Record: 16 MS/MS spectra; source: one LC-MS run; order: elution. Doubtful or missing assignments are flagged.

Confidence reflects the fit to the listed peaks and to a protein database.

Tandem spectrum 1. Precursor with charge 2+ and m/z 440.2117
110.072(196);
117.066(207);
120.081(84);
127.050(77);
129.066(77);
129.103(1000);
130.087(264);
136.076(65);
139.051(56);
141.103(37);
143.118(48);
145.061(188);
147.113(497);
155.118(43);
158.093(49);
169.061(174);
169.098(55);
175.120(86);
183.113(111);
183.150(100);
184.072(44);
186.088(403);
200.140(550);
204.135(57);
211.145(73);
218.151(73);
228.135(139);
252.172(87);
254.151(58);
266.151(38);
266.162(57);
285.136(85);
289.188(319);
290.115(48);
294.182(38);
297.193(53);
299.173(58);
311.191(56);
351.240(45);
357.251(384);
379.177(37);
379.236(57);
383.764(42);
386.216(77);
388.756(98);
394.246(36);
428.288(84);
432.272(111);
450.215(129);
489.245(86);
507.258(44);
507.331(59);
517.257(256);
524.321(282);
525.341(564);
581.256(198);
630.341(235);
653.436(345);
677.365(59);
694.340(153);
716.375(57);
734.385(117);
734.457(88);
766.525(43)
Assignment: GQIMAM[+15.9949]GR, probable
Assigned peaks:
158.093	a2
169.061	b2-17
175.120	y1
186.088	b2
299.173	b3
379.177	y3
386.216	y4-64
450.215	y4
517.257	y5-64
581.256	y5
630.341	y6-64
694.340	y6
Likely interfering peptide: NLKPAPIK [z=2] - y1 147.113, b2 228.135, y3 357.251, y4 428.288, b5 524.321, y5 525.341, y6 653.436, b7 734.457, y7 766.525

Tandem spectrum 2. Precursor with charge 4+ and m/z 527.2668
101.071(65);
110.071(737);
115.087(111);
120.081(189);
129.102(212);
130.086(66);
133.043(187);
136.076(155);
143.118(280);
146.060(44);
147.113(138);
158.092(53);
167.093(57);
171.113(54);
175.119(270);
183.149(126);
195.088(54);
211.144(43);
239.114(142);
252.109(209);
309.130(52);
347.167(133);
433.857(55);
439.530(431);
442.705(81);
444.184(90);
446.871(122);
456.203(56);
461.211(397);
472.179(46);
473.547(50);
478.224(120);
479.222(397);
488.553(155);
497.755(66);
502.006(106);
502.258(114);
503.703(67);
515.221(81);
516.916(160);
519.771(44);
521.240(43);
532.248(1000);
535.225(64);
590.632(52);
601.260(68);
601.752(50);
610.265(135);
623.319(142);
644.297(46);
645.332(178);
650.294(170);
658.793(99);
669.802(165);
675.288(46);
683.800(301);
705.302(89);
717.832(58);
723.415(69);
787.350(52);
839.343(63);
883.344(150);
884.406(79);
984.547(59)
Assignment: THVDSLRTQLAPHSEQMR, probable
Assigned peaks:
101.071	imm Q
110.071	imm H
158.092	y1-17
175.119	y1
239.114	b2
442.705	y7^2+
478.224	y8^2+
502.006	y17^4+
502.258	y17^4+ isotope
519.771	b9^2+
623.319	y16^3+
650.294	y5
787.350	y6
884.406	y7

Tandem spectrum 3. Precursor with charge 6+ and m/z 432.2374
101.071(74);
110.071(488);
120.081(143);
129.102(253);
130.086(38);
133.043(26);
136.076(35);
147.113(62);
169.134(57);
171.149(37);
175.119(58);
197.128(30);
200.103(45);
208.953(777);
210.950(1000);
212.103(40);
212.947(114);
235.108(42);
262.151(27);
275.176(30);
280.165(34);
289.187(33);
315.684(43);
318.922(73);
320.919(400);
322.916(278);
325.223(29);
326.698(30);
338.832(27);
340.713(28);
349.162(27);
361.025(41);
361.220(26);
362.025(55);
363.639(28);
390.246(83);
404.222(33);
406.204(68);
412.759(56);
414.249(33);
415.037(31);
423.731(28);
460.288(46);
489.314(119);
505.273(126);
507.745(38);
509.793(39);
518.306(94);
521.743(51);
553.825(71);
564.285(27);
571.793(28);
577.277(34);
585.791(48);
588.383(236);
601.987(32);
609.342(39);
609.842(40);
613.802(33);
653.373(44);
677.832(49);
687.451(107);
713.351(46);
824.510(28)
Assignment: KPVKDFASC[+57.0215]HLAQAPNHVVVSRK, confident
Assigned peaks:
101.071	imm Q
110.071	imm H
120.081	imm F
129.102	y1-18
130.086	y1-17
133.043	imm C(cam)
147.113	y1
325.223	b3
349.162	internal PNH
390.246	y3
412.759	y7^2+
489.314	y4
509.793	y9-17^2+
518.306	y9^2+
553.825	y10^2+
577.277	b10-17^2+
585.791	b10^2+
588.383	y5
609.342	y11-17^2+
609.842	y11-17^2+ isotope
653.373	y12^2+
687.451	y6
824.510	y7

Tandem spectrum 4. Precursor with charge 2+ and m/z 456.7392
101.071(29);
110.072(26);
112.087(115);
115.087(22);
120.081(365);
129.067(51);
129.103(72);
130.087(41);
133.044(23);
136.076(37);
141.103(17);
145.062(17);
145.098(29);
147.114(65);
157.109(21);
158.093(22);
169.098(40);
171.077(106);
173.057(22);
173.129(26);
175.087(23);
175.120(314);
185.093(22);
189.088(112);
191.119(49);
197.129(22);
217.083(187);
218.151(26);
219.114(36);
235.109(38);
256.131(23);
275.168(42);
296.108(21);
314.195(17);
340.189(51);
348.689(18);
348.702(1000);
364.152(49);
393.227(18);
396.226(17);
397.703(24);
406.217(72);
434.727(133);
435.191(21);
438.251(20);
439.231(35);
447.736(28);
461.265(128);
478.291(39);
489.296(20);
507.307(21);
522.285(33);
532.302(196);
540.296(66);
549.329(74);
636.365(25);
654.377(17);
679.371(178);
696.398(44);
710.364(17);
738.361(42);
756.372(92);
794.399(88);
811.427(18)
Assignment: TDFAFRR, confident
Assigned peaks:
112.087	imm R-17
120.081	imm F
157.109	y1-18
158.093	y1-17
175.120	y1
189.088	a2
191.119	internal FA-28
217.083	b2
219.114	internal FA
275.168	y4^2+
314.195	y2-17
340.189	y5-17^2+
348.702	y5^2+
364.152	b3
397.703	y6-17^2+
406.217	y6^2+
435.191	b4
447.736	precursor-18^2+
461.265	y3-17
478.291	y3
522.285	internal FAFR
532.302	y4-17
549.329	y4
679.371	y5-17
696.398	y5
710.364	a6
738.361	b6
794.399	y6-17
811.427	y6

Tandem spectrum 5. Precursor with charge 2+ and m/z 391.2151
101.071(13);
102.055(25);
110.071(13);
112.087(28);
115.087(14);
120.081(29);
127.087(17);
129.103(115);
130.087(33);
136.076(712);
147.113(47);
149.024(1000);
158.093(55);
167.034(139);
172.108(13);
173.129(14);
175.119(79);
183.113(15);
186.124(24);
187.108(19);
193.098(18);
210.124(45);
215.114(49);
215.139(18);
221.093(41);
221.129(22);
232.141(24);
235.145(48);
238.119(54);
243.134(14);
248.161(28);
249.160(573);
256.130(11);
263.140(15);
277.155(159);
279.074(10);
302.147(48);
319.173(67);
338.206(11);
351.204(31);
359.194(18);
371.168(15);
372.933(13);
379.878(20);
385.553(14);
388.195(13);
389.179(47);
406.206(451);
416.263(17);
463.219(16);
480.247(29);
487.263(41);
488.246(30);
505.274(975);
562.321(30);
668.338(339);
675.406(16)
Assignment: LYVSSGR, confident
Assigned peaks:
112.087	imm R-17
136.076	imm Y
158.093	y1-17
175.119	y1
187.108	internal VS
215.114	y2-17
232.141	y2
235.145	internal YV-28
249.160	a2
263.140	internal YV
277.155	b2
302.147	y3-17
319.173	y3
388.195	y4-18
389.179	y4-17
406.206	y4
487.263	y5-18
488.246	y5-17
505.274	y5
668.338	y6

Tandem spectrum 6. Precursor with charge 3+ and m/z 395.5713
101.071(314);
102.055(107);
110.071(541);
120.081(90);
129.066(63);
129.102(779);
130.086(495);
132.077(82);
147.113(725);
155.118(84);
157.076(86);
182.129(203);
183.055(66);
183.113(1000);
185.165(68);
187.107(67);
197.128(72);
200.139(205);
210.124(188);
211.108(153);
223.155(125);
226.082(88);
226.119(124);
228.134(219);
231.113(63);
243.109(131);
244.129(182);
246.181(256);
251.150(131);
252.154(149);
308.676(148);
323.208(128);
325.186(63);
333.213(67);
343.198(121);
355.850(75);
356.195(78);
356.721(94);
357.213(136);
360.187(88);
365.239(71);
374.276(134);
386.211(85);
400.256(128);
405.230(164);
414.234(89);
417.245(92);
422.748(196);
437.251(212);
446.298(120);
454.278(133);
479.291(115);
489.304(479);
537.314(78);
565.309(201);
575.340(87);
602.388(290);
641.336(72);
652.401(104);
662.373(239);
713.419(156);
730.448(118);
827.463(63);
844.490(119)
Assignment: QVLNQIDKVK, confident
Assigned peaks:
101.071	a1
129.102	y1-18
130.086	y1-17
147.113	y1
200.139	a2
210.124	b2-18
211.108	b2-17
228.134	b2
243.109	internal NQ
244.129	internal DK
246.181	y2
323.208	b3-18
343.198	internal DKV
356.195	internal LNQ
356.721	y6-18^2+
357.213	y6-17^2+
374.276	y3
414.234	y7-17^2+
422.748	y7^2+
437.251	b4-18
479.291	y8^2+
489.304	y4
565.309	b5-18
602.388	y5
713.419	y6-17
730.448	y6
827.463	y7-17
844.490	y7

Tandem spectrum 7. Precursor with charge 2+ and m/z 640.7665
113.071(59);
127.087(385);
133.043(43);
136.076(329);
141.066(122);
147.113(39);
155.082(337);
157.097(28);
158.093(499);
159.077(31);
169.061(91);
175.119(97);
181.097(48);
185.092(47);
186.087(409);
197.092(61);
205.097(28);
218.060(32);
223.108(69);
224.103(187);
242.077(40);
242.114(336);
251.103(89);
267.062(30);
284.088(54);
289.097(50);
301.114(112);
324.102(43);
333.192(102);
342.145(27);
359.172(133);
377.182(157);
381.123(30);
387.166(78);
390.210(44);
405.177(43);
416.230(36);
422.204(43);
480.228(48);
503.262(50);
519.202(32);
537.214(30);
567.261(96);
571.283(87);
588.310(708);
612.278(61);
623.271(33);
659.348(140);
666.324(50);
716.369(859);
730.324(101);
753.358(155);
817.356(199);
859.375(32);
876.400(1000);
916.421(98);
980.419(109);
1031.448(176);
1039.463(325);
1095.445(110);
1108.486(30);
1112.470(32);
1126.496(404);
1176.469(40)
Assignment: NADYSYSM[+15.9949]WK, confident
Assigned peaks:
136.076	imm Y
147.113	y1
158.093	a2
169.061	b2-17
186.087	b2
284.088	b3-17
301.114	b3
333.192	y2
416.230	y3-64
480.228	y3
503.262	y4-64
567.261	y4
666.324	y5-64
730.324	y5
753.358	y6-64
817.356	y6
916.421	y7-64
980.419	y7
1031.448	y8-64
1095.445	y8

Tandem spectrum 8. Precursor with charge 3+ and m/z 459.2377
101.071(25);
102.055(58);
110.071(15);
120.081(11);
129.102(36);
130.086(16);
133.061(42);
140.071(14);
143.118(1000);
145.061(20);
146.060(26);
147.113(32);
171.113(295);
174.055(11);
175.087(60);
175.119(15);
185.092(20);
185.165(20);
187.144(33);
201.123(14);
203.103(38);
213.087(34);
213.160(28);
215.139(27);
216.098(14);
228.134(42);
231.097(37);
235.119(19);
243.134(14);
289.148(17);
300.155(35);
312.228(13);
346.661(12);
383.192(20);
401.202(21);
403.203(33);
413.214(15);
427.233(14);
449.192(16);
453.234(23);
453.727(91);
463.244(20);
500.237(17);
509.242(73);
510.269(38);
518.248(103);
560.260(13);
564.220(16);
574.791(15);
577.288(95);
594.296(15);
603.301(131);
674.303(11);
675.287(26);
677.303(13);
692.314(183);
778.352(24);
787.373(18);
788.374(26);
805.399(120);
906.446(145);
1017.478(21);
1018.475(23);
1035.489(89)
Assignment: GLGLETLDNC[+57.0215]RK, confident
Assigned peaks:
102.055	imm E
129.102	y1-18
130.086	y1-17
143.118	a2
147.113	y1
171.113	b2
187.144	internal TL-28
203.103	internal ET-28
213.087	internal ET-18
215.139	internal TL
228.134	b3
231.097	internal ET
243.134	internal LE
289.148	y4^2+
300.155	internal GLE
346.661	y5^2+
401.202	internal GLET
403.203	y6^2+
453.234	precursor-18^3+
453.727	y7^2+
463.244	y3
509.242	y8-18^2+
518.248	y8^2+
560.260	y4-17
574.791	y9^2+
577.288	y4
594.296	y10-18^2+
603.301	y10^2+
674.303	y5-18
675.287	y5-17
692.314	y5
788.374	y6-17
805.399	y6
906.446	y7
1017.478	y8-18
1018.475	y8-18 isotope
1035.489	y8

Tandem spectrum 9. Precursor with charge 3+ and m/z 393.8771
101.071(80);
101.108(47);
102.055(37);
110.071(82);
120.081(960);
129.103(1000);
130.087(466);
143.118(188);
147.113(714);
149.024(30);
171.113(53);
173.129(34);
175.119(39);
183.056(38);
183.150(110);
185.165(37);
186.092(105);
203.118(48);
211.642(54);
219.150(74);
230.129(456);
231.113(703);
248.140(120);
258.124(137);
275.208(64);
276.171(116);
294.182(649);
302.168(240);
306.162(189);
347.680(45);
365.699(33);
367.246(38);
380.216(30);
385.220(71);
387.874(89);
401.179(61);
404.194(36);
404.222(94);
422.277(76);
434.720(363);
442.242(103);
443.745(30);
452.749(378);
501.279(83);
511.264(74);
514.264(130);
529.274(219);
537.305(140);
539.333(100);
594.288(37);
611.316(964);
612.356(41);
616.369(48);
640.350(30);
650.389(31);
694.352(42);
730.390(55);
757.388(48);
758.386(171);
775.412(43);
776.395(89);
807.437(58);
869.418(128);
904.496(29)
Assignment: QFPIREDFK, confident
Assigned peaks:
101.071	a1
101.108	imm K
102.055	imm E
120.081	imm F
129.103	y1-18
130.087	y1-17
147.113	y1
248.140	a2
258.124	b2-18
276.171	y2-18
294.182	y2
302.168	y7^3+
347.680	y5^2+
367.246	internal PIR
387.874	precursor-18^3+
401.179	internal RED
404.222	y6^2+
434.720	b7-18^2+
443.745	y7-18^2+
452.749	y7^2+
514.264	internal IRED
611.316	internal PIRED
694.352	y5
758.386	internal PIREDF
807.437	y6
869.418	b7-17
904.496	y7

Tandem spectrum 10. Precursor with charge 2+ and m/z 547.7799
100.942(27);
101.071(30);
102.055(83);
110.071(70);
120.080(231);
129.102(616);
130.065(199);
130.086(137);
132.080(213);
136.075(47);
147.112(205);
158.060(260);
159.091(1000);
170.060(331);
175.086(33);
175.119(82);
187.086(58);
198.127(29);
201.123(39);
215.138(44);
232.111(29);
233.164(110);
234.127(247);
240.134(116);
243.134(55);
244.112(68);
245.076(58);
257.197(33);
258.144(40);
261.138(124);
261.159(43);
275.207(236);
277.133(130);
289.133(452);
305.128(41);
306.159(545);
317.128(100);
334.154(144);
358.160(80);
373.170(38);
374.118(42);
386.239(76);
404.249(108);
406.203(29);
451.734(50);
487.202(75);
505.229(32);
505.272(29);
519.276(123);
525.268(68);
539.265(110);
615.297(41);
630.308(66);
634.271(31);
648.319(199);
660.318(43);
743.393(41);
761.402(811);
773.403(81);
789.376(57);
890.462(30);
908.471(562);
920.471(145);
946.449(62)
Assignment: WFLEDEKK, confident
Assigned peaks:
102.055	imm E
120.080	imm F
129.102	y1-18
130.086	y1-17
147.112	y1
159.091	imm W
215.138	internal LE-28
233.164	internal FL-28
240.134	internal EK-18
243.134	internal LE
245.076	internal ED
257.197	y2-18
258.144	internal EK
261.159	internal FL
275.207	y2
306.159	a2
334.154	b2
358.160	internal LED
373.170	internal DEK
374.118	internal EDE
386.239	y3-18
404.249	y3
487.202	internal LEDE
505.229	internal FLED
519.276	y4
539.265	precursor-17^2+
630.308	y5-18
648.319	y5
743.393	y6-18
761.402	y6
890.462	y7-18
908.471	y7

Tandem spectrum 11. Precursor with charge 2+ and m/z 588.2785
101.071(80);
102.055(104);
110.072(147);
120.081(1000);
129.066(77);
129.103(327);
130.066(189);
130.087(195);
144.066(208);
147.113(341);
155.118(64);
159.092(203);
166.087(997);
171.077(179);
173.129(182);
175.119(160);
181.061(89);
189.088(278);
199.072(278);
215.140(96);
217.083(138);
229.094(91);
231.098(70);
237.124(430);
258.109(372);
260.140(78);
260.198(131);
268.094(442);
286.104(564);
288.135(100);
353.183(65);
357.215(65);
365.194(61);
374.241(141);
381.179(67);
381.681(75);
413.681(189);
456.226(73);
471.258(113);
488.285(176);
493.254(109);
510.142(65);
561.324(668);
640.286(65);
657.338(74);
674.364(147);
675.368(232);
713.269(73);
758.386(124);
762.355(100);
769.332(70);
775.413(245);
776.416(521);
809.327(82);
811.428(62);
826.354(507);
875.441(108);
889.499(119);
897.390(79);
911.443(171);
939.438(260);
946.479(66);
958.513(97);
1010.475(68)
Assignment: not identified

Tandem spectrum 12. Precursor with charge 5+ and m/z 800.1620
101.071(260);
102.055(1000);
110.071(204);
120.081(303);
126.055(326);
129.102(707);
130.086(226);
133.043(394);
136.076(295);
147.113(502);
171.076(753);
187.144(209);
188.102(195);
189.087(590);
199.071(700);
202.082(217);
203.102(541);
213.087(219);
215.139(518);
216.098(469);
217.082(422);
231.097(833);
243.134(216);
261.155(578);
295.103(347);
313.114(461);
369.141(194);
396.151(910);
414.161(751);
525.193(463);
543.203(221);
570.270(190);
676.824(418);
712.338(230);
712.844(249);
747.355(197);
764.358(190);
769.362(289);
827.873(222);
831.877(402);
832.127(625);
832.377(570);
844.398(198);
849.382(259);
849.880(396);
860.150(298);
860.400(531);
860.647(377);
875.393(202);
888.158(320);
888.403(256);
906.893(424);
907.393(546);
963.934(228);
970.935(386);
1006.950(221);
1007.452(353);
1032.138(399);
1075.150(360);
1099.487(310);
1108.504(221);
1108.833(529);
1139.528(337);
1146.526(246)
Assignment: ESNTELTEDC[+57.0215]EIKHLGQSLDC[+57.0215]NANVYM[+15.9949]RPWENK, probable
Assigned peaks:
101.071	imm Q
102.055	a1
110.071	imm H
129.102	y1-18
130.086	y1-17
133.043	imm C(cam)
136.076	imm Y
147.113	y1
189.087	a2
199.071	b2-18
217.082	b2
261.155	y2
313.114	b3-18
414.161	b4-18
543.203	b5-18
570.270	y8^2+
676.824	y10^2+
712.338	y11^2+
712.844	y11^2+ isotope
769.362	y12^2+
849.382	y13^2+
849.880	y13^2+ isotope
906.893	y14^2+
907.393	y14^2+ isotope
1006.950	y16^2+
1007.452	y16^2+ isotope
1099.487	y18^2+
1108.504	y27^3+
1108.833	y27^3+ isotope
1139.528	y8

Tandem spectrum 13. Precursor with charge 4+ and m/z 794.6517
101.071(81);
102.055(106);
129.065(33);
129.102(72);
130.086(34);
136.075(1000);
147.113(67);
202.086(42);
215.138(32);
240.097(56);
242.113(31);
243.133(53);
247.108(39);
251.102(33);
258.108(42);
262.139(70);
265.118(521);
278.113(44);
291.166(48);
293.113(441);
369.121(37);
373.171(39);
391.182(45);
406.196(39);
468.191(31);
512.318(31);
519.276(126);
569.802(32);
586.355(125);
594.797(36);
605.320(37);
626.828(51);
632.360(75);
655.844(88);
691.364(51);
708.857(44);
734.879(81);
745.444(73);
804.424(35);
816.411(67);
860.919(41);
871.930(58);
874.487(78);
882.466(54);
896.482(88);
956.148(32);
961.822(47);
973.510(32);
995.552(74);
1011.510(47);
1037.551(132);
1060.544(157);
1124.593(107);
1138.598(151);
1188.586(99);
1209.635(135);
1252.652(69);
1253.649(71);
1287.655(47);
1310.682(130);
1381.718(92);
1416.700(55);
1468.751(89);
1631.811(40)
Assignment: YELELRPTGEVEQYSATATYELLKEDK, confident
Assigned peaks:
101.071	imm Q
102.055	imm E
129.102	y1-18
130.086	y1-17
136.075	imm Y
147.113	y1
215.138	internal EL-28
240.097	internal EQ-18
243.133	internal EL
251.102	internal YS
258.108	internal EQ
262.139	y2
265.118	a2
293.113	b2
373.171	y3-18
391.182	y3
406.196	b3
512.318	internal LELR
519.276	y4
569.802	y9^2+
594.797	b10^2+
605.320	y10^2+
632.360	y5
655.844	y11^2+
691.364	y12^2+
708.857	b12^2+
734.879	y13^2+
745.444	y6
804.424	b6
816.411	y14^2+
871.930	y15-17^2+
874.487	y7
961.822	y25^3+
1037.551	y8
1138.598	y9
1188.586	b10
1209.635	y10
1287.655	b11
1310.682	y11
1381.718	y12
1416.700	b12
1468.751	y13
1631.811	y14

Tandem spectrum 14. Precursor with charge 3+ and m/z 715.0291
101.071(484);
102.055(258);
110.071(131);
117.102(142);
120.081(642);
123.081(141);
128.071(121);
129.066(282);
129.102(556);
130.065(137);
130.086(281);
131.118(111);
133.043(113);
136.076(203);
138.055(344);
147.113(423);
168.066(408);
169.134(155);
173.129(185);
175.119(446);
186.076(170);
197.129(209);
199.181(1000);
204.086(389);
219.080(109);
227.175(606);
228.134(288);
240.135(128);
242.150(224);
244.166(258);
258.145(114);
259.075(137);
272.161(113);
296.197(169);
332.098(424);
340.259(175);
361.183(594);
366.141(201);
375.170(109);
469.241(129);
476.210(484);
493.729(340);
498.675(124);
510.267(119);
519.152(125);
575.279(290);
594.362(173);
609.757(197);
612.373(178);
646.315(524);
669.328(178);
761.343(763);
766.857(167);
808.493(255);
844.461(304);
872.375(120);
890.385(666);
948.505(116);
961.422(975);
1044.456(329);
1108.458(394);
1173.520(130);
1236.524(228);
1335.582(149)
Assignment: IILQGSPVVQM[+15.9949]AEDAVDGER, confident
Assigned peaks:
101.071	imm Q
102.055	imm E
169.134	internal PV-28
175.119	y1
197.129	internal PV
199.181	a2
219.080	internal M[+15.9949]A
227.175	b2
228.134	internal VQ
242.150	internal LQ
296.197	internal PVV
340.259	b3
361.183	y3
375.170	internal VQM[+15.9949]
476.210	y4
575.279	y5
594.362	b6-18
609.757	y11-18^2+
612.373	b6
646.315	y6
761.343	y7
808.493	b8
872.375	y8-18
890.385	y8
961.422	y9
1044.456	y10-64
1108.458	y10
1236.524	y11
1335.582	y12

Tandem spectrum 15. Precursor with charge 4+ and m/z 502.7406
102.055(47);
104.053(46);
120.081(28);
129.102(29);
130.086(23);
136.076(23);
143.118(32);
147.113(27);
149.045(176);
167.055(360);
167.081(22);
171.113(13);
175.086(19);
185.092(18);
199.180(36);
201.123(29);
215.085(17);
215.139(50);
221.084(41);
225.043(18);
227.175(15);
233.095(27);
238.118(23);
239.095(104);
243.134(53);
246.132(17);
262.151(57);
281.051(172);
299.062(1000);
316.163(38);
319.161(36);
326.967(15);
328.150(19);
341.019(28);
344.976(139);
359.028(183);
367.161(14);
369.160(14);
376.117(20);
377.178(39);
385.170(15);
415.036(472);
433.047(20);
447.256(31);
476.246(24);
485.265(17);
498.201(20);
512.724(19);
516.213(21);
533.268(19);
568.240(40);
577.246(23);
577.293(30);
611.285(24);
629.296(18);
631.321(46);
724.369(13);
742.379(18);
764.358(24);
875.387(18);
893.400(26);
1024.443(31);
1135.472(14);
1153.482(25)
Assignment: MGPTELLIEMEDW[+15.9949]KGDK, probable
Assigned peaks:
102.055	imm E
104.053	imm M
129.102	y1-18
130.086	y1-17
147.113	y1
316.163	y5-18^2+
319.161	y3
369.160	b4-18
447.256	y4
498.201	b5-18
512.724	y8^2+
516.213	b5
568.240	y9-18^2+
577.246	y9^2+
611.285	b6-18
629.296	b6
631.321	y5-18
724.369	b7-18
742.379	b7
764.358	y6
875.387	y7-18
893.400	y7
1024.443	y8
1135.472	y9-18
1153.482	y9

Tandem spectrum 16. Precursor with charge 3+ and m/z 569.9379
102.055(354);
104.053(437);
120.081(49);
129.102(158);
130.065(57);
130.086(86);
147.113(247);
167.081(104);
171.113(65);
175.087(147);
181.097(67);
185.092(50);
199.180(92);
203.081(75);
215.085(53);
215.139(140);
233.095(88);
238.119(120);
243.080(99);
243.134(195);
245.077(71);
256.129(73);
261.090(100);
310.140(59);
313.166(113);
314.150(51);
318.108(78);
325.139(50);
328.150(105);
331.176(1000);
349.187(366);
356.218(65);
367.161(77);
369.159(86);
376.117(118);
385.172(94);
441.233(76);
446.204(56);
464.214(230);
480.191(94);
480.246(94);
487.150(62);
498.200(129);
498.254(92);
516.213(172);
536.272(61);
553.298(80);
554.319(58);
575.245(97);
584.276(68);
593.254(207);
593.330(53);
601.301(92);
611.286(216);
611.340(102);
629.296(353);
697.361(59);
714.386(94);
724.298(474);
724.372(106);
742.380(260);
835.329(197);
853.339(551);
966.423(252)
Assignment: MGPTELLIEMEDW[+15.9949]K, confident
Assigned peaks:
102.055	imm E
104.053	imm M
129.102	y1-18
130.086	y1-17
147.113	y1
215.139	internal EL-28
233.095	internal EM-28
238.119	internal GPT-18
243.080	internal EM-18
243.134	internal EL
245.077	internal ED
256.129	internal GPT
261.090	internal EM
310.140	internal PTE-18
318.108	internal DW[+15.9949]
328.150	internal PTE
331.176	y2-18
349.187	y2
356.218	internal ELL
369.159	b4-18
376.117	internal MED
385.172	internal GPTE
441.233	internal PTEL
446.204	y3-18
464.214	y3
498.200	b5-18
516.213	b5
554.319	internal PTELL
575.245	y4-18
593.254	y4
601.301	a6
611.286	b6-18
629.296	b6
714.386	a7
724.298	y5
724.372	b7-18
742.380	b7
835.329	y6-18
853.339	y6
966.423	y7

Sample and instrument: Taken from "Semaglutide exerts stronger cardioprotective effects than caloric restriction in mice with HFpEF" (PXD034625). The sample originates from Mus musculus. Experimental condition: material: blood plasma. The proteins underwent trypsin digestion. Fragmentation was done with HCD.